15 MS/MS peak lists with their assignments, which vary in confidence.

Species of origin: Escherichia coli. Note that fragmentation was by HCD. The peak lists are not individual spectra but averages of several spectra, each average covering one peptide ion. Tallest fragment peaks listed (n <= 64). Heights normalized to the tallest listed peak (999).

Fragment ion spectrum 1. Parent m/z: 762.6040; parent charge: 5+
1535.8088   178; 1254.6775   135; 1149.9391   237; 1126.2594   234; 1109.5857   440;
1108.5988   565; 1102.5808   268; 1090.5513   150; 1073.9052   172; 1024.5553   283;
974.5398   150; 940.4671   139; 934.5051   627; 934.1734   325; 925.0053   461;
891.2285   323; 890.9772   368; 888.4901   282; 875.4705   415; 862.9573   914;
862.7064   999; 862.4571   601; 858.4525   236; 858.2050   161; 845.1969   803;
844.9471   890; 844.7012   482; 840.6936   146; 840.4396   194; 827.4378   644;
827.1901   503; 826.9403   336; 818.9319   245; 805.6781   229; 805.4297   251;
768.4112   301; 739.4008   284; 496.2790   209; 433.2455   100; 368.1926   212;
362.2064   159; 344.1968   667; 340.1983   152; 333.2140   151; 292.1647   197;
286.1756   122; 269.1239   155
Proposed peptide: FTIAASFGN[+0.9840]VHGVYKPGNVVLTPTILRDSQEYVSK, 80%; or FTIAASFGNVHGVYKPGN[+0.9840]VVLTPTILRDSQEYVSK, 10%
Positional isomers that this scan does not fully resolve.
Peak labels for the first candidate:
344.20: b3-H2O
934.51: y25³⁺ M+1
862.46: b25³⁺
1108.60: y20²⁺
925.01: y16²⁺
875.47: y15²⁺
934.17: y25³⁺
768.41: y13²⁺
739.40: y20³⁺
1024.56: y28³⁺
888.49: y24³⁺
1102.58: y30³⁺
818.93: y14²⁺
1149.94: y32³⁺
1126.26: y31³⁺
368.19: y6-H2O²⁺
496.28: y4
292.16: int. YK
1535.81: y13
362.21: b3
269.12: int. PGN
333.21: y3
974.54: y17²⁺
286.18: int. TIA
433.25: b4

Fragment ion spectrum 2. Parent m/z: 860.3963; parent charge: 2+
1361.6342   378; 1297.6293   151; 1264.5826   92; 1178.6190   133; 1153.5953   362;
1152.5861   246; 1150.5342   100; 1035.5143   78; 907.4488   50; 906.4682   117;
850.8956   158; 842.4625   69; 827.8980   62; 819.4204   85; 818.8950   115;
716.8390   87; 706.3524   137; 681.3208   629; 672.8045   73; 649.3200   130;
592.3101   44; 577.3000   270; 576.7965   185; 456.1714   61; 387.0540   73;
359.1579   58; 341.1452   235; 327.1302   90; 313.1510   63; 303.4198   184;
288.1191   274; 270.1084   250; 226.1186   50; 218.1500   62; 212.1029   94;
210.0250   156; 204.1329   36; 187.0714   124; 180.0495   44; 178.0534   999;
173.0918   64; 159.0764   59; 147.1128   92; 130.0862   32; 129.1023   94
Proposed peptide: GETAPNDESINNM[+15.9949]LAK, 99%
Modifications: oxidation on M13; Theoretical neutral mass: 1718.7781 Da; Intensity explained: 53%; Bond coverage: 11 of 15
Peak labels:
681.32: y12²⁺
1361.63: y12
288.12: b3
270.11: b3-H2O
341.15: b4-H2O
1297.63: y12-CH4SO
706.35: y6
649.32: y12-CH4SO²⁺
187.07: b2
906.47: y8
1150.53: y10
212.10: int. PN
129.10: y1-H2O
147.11: y1
1264.58: y11
327.13: int. PND
716.84: y13²⁺
1035.51: y9
672.80: y12-NH3²⁺
842.46: y8-CH4SO
173.09: int. TA
218.15: y2
456.17: int. PNDE
159.08: a2
359.16: b4
592.31: y5
130.09: y1-NH3

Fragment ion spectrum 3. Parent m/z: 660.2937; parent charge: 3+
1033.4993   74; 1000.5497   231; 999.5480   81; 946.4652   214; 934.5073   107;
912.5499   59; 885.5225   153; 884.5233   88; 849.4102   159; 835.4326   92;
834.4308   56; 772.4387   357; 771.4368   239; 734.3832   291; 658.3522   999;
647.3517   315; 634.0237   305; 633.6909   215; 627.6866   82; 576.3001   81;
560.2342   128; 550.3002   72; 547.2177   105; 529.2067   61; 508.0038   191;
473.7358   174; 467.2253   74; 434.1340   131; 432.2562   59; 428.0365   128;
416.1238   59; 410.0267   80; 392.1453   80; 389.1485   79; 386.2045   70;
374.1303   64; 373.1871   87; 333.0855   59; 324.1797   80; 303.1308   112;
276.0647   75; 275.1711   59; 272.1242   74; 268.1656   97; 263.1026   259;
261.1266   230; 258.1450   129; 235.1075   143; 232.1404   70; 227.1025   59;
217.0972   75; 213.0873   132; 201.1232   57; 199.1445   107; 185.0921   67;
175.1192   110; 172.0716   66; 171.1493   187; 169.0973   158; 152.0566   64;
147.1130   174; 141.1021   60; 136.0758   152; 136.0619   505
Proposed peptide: FDEPAVN[+0.9840]GDSPDSPFQQK, 99%
Modifications: deamidation on N7; Theoretical neutral mass: 1977.8592 Da; Intensity explained: 29%; Bond coverage: 11 of 17
Peak labels:
647.35: y5
734.38: y6
263.10: b2
946.47: y8
147.11: y1
473.74: y8²⁺
849.41: y7
235.11: a2
258.15: y2-NH3
560.23: b5
268.17: int. PAV
373.19: int. PFQ
324.18: y5²⁺
392.15: b3
1033.50: y9
272.12: int. VN[+0.9840]G
550.30: y4
386.20: y3-NH3
275.17: y2

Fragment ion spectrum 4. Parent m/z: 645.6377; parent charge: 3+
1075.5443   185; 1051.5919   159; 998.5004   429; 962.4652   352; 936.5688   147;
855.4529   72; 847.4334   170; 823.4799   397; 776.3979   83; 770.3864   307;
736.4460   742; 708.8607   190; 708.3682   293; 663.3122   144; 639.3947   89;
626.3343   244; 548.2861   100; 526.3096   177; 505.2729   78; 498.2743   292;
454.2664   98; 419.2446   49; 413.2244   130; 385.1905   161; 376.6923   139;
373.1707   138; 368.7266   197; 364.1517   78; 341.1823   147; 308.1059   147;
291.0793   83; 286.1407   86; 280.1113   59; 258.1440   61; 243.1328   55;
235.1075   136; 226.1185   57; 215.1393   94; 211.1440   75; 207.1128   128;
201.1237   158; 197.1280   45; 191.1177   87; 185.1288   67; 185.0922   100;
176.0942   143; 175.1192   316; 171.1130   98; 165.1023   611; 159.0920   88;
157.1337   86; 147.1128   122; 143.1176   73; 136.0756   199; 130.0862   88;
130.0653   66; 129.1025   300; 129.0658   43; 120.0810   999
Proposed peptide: FC[+57.0215]PDPDKIDALDELMR, 99%
Modifications: carbamidomethylation on C2; Theoretical neutral mass: 1933.8914 Da; Intensity explained: 32%; Bond coverage: 10 of 15
Peak labels:
120.08: imm(F)
962.47: y8
175.12: y1
708.37: y12²⁺
708.86: y12²⁺ M+1
1075.54: y9
847.43: y7
308.11: b2
341.18: int. PDK
663.31: y5
548.29: y4
454.27: int. PDKI
776.40: y6
280.11: a2
419.24: y3

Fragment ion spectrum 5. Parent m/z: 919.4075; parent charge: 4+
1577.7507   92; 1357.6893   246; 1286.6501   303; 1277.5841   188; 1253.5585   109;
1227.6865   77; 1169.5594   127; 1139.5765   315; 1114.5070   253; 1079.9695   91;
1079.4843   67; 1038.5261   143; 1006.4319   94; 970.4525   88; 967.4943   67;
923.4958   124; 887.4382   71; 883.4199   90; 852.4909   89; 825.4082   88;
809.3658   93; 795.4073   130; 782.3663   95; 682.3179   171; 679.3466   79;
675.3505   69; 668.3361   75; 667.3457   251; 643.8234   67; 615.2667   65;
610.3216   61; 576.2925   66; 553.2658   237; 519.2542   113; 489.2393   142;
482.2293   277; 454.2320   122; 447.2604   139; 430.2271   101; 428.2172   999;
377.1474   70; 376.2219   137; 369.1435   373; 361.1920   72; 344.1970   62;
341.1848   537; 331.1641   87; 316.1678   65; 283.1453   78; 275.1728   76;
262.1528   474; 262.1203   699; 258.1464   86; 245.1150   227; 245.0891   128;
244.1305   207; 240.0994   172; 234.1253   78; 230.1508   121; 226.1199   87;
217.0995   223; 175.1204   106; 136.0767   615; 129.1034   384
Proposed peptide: FNVDYTKVSDPSYFN[+0.9840]DFDNKYGSSTDGYATQK, 50%; or FNVDYTKVSDPSYFNDFDN[+0.9840]KYGSSTDGYATQK, 45%
Positional isomers that this scan does not fully resolve.
Peak labels for the first candidate:
262.12: b2
136.08: imm(Y)
129.10: y1-H2O
1114.51: y11
667.35: y6
1277.58: y12
447.26: y4
376.22: y3
1169.56: b10
519.25: b9-NH3²⁺
430.23: int. KVSD
782.37: y7
1006.43: y18²⁺
809.37: y15-NH3²⁺
1079.97: y19²⁺
883.42: y8
970.45: y9
258.15: y2-NH3
234.13: a2
275.17: y2
361.19: b3
377.15: int. FDN
967.49: b8
610.32: y5

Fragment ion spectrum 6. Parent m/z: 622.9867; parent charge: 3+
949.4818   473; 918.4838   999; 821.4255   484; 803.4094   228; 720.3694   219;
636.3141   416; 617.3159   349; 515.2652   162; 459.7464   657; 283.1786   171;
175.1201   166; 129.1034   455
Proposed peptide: EYRGTLTQPGKNSPYR, 90%
Modifications: none; Theoretical neutral mass: 1865.9384 Da; Intensity explained: 87%; Bond coverage: 5 of 15
Peak labels:
918.48: y8
459.75: y8²⁺
821.43: b7
949.48: b8
636.31: y5
617.32: precursor-NH3³⁺
803.41: b7-H2O
720.37: b6
283.18: int. PGK
175.12: y1

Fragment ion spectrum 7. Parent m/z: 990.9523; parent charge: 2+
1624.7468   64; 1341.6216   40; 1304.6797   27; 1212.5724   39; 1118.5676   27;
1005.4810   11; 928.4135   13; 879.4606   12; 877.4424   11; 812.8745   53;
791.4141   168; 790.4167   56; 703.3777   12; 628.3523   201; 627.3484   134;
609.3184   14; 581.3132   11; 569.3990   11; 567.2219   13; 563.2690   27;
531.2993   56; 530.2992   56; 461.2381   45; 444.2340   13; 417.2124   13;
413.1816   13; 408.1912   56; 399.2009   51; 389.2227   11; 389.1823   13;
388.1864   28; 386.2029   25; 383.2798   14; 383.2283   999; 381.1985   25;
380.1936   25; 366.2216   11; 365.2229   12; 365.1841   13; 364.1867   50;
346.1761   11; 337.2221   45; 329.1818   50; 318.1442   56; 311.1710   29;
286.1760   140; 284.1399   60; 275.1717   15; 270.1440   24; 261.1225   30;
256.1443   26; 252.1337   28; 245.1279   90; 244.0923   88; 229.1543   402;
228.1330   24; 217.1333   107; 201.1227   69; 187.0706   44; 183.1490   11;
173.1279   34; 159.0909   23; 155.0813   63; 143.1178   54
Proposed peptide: GEGIPWEGN[+0.9840]YSSWLEQK, 90%
Modifications: deamidation on N9; Theoretical neutral mass: 1979.8901 Da; Intensity explained: 12%; Bond coverage: 9 of 16
Peak labels:
244.09: b3
1624.75: y13
790.42: y6
812.87: y13²⁺
187.07: b2
1341.62: y11
1212.57: y10
386.20: y3-H2O
159.09: imm(W)
275.17: y2
703.38: y5
877.44: y7

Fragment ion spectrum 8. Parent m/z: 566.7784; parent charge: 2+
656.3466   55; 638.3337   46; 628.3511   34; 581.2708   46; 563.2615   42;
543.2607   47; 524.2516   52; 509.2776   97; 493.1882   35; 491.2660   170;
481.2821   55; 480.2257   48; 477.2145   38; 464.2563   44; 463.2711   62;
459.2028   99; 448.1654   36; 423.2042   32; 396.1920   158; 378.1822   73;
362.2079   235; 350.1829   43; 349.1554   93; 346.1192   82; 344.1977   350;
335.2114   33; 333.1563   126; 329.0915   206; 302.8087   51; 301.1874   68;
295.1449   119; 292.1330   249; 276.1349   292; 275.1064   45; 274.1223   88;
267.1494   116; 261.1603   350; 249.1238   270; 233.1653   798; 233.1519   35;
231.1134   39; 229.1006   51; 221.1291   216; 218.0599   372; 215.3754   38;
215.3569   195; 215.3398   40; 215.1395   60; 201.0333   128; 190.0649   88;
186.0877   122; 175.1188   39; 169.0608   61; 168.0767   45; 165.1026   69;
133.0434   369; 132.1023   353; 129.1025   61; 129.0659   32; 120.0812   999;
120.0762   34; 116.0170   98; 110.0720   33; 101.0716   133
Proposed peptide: FITFFQGC[+57.0215]L, 99%
Modifications: carbamidomethylation on C8; Theoretical neutral mass: 1131.5423 Da; Intensity explained: 80%; Bond coverage: 7 of 8
Peak labels:
120.08: imm(F)
233.17: a2
218.06: int. GC[+57.0215]
133.04: imm(C(cam))
132.10: y1
344.20: b3-H2O
261.16: b2
276.13: int. FQ
249.12: int. TF
292.13: y2
362.21: b3
221.13: int. TF-CO
491.27: b4-H2O
396.19: int. TFF
101.07: imm(Q)
333.16: int. FQG
186.09: int. QG
295.14: int. FF
267.15: int. FF-CO
459.20: y4-H2O
509.28: b4
349.16: y3
274.12: y2-H2O
190.06: int. GC[+57.0215]-CO
346.12: int. QGC[+57.0215]
378.18: int. TFF-H2O
215.14: int. IT
481.28: a4
656.35: b5
524.25: int. TFFQ
480.23: int. FFQG
638.33: b5-H2O
231.11: int. TF-H2O
477.21: y4
493.19: int. FQGC[+57.0215]
628.35: a5
423.20: int. FFQ

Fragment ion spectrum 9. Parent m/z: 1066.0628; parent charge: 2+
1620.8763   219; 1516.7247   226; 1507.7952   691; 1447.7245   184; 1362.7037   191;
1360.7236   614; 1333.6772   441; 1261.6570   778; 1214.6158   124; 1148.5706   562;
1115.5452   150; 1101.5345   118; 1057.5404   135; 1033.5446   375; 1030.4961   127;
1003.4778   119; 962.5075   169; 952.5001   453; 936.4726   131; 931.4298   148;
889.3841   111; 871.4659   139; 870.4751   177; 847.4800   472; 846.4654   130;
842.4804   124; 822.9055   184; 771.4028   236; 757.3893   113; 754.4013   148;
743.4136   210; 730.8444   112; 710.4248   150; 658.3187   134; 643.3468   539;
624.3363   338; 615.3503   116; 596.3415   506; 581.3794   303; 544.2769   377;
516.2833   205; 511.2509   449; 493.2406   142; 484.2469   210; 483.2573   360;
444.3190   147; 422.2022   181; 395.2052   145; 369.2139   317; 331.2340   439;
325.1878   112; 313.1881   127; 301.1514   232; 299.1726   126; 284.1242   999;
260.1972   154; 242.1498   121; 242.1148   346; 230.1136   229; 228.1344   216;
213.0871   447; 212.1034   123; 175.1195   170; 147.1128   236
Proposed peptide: GGLPDALFVIDADHEHIAIK, 99%
Modifications: none; Theoretical neutral mass: 2130.1110 Da; Intensity explained: 70%; Bond coverage: 17 of 19
Peak labels:
284.12: int. PDA
1261.66: y11
1507.80: y13
1360.72: y12
1148.57: y10
643.35: int. PDALFV
596.34: a7
847.48: y7
952.50: y17²⁺
511.25: b6
213.09: int. PD
331.23: y3
544.28: int. PDALF
1033.54: y9
483.26: a6
624.34: b7
581.38: y5
771.40: b8
147.11: y1
1620.88: y14
228.13: b3
743.41: a8
422.20: b5-H2O
870.48: b9
962.51: y8
260.20: y2
710.42: y6
754.40: y13²⁺
444.32: y4
493.24: b6-H2O
871.47: b9 M+1
936.47: b18²⁺
846.47: y15²⁺
842.48: a9
325.19: b4

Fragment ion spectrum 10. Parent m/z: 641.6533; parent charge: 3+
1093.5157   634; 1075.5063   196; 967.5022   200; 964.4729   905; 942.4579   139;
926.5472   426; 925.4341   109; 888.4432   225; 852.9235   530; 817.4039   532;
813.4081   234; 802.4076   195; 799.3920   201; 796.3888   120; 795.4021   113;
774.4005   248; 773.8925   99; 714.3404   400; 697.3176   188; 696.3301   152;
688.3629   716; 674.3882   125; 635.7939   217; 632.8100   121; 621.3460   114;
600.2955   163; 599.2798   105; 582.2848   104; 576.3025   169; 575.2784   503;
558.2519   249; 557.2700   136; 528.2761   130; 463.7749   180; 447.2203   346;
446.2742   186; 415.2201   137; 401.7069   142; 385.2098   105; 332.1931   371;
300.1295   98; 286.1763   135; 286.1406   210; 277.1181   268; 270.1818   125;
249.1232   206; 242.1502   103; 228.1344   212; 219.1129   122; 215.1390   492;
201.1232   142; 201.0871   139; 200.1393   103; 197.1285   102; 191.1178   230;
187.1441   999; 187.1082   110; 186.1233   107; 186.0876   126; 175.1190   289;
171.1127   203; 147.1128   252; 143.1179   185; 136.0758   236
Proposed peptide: FAGTETERLEDLN[+0.9840]SLAR, 90%
Modifications: deamidation on N13; Theoretical neutral mass: 1921.9381 Da; Intensity explained: 12%; Bond coverage: 6 of 16
Peak labels:
852.92: y15²⁺
175.12: y1
191.12: a2
888.44: y16²⁺
446.27: y4
674.39: y6
219.11: b2
773.89: y13²⁺

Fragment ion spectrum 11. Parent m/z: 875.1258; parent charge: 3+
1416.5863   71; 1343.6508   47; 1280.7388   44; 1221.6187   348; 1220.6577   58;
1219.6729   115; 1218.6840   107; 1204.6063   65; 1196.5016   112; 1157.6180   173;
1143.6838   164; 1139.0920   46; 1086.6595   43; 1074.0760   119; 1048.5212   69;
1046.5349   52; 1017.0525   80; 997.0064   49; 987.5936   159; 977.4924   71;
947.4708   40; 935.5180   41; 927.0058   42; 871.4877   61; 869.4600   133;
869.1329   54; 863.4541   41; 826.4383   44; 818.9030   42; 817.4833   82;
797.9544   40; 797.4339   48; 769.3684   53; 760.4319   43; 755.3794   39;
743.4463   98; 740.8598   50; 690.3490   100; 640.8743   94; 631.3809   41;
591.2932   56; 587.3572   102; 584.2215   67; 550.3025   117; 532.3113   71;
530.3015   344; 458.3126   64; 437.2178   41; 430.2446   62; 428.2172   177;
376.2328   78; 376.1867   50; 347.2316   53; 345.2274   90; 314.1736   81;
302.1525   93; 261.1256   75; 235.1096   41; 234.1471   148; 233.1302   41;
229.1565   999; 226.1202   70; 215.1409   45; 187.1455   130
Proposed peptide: FSNKNYQFSGGLHGVGISVVNALSK, 99%
Modifications: none; Theoretical neutral mass: 2622.3554 Da; Intensity explained: 31%; Bond coverage: 16 of 24
Peak labels:
1143.68: y12
987.59: y10
234.15: y2
869.46: precursor-NH3³⁺
1074.08: y21²⁺
640.87: y13²⁺
817.48: y8
1017.05: y20²⁺
532.31: y5
871.49: y18²⁺
591.29: b5
869.13: precursor-H2O³⁺
769.37: b14²⁺
347.23: y3
1046.53: b20²⁺
740.86: b13²⁺
997.01: b19²⁺
1343.65: b12
1139.09: b22²⁺
1280.74: y13
1086.66: y11
927.01: y19-NH3²⁺
818.90: b15²⁺
935.52: y19²⁺
631.38: y6
235.11: b2
797.95: y17²⁺
947.47: b18²⁺

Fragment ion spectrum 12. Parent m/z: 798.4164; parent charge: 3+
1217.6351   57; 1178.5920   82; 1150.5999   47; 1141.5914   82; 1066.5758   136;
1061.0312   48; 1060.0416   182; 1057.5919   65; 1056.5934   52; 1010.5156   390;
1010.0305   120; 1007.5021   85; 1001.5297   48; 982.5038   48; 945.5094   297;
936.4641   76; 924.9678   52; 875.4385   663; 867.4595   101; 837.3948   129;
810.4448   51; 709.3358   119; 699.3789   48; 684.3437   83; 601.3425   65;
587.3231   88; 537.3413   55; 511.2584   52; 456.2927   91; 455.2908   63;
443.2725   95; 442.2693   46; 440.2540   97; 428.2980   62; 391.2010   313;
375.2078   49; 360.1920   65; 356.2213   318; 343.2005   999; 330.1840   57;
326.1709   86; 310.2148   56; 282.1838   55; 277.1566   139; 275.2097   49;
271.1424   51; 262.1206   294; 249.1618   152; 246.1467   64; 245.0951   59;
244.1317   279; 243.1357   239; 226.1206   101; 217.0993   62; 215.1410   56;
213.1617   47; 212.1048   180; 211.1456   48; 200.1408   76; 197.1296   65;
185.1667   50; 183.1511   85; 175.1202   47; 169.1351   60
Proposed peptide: FNLEGVDLEFRDEALDAIAKK, 90%
Modifications: none; Theoretical neutral mass: 2392.2274 Da; Intensity explained: 14%; Bond coverage: 5 of 20
Peak labels:
945.51: y17²⁺
262.12: b2
1066.58: y19²⁺
1010.03: y18²⁺
867.46: y15²⁺
245.10: b2-NH3
375.21: b3
275.21: y2

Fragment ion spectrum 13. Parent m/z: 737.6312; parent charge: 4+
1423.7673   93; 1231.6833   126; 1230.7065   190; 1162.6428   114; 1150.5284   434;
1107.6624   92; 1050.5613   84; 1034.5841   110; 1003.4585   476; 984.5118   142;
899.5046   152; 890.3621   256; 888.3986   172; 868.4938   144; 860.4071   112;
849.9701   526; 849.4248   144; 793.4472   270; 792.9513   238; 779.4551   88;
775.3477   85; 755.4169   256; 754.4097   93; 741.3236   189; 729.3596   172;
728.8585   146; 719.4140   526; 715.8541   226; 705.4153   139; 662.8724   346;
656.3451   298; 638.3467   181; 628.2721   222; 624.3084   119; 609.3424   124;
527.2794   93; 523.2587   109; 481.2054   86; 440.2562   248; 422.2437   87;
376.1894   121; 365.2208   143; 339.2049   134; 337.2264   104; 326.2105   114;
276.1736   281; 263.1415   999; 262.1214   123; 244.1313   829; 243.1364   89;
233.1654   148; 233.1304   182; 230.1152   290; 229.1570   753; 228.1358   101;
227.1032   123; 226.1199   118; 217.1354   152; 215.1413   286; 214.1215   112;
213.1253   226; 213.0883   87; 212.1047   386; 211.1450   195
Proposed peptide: FKLDALLIHSGELFNVFLDDHPYPF, 90%
Modifications: none; Theoretical neutral mass: 2946.4956 Da; Intensity explained: 40%; Bond coverage: 10 of 24
Peak labels:
263.14: y2
244.13: b4-NH3²⁺
719.41: b13²⁺
849.97: b15²⁺
1003.46: y8
1150.53: y9
662.87: b12²⁺
276.17: b2
793.45: b14²⁺ M+1
792.95: b14²⁺
899.50: b16²⁺
376.19: int. FLD
523.26: y4
481.21: int. LDDH
775.35: y6

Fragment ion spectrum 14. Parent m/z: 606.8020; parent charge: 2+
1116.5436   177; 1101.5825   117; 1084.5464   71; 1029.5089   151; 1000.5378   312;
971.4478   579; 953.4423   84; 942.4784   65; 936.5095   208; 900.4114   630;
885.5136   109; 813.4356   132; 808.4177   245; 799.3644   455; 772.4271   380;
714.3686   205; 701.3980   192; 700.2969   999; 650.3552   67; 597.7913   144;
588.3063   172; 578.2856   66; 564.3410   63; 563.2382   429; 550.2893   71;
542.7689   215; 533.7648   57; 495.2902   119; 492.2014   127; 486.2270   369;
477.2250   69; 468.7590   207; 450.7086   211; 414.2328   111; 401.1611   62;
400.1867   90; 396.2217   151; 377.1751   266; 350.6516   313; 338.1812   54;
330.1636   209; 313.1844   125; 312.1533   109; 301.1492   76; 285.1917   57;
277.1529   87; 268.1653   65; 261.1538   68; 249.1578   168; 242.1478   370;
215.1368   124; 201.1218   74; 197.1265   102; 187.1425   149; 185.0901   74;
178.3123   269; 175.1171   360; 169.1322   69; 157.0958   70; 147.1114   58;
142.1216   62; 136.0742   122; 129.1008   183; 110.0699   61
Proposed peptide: GAIATVHADSDR, 99%
Modifications: none; Theoretical neutral mass: 1211.5895 Da; Intensity explained: 57%; Bond coverage: 10 of 11
Peak labels:
700.30: y6
900.41: y8
971.45: y9
799.36: y7
563.24: y5
242.15: b3
486.23: y9²⁺
175.12: y1
350.65: y6²⁺
377.18: y3
542.77: y10²⁺
450.71: y8²⁺
396.22: b5-H2O
597.79: precursor-H2O²⁺
492.20: y4
313.18: b4
495.29: b6-H2O
414.23: b5
400.19: y7²⁺
953.44: y9-H2O
201.12: int. TV
477.23: y9-H2O²⁺
650.36: b7
578.29: y11²⁺
110.07: imm(H)
285.19: a4
533.76: y10-H2O²⁺
338.18: int. TVH

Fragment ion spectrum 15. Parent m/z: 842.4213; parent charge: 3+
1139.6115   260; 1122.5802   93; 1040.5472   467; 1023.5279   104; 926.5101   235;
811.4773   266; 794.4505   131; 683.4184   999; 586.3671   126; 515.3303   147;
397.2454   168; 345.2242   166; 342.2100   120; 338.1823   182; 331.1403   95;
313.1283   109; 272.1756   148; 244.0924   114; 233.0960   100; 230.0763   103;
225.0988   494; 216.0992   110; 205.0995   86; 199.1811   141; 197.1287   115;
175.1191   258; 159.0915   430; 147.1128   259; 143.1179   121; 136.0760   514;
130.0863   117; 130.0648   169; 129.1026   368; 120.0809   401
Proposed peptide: FGDSYM[+15.9949]LIGSWLVNDQPAGIGIR, 90%
Modifications: oxidation on M6; Theoretical neutral mass: 2524.2420 Da; Intensity explained: 69%; Bond coverage: 10 of 22
Peak labels:
683.42: y7
136.08: imm(Y)
1040.55: y10
159.09: imm(W)
120.08: imm(F)
811.48: y8
1139.61: y11
175.12: y1
926.51: y9
345.22: y3
515.33: y5
794.45: y8-NH3
586.37: y6
342.21: y7²⁺
244.09: int. DQ
216.10: int. DQ-CO
313.13: int. GSW-H2O
1023.53: y10-NH3
230.08: int. ND
331.14: int. GSW
1122.58: y11-NH3
205.10: b2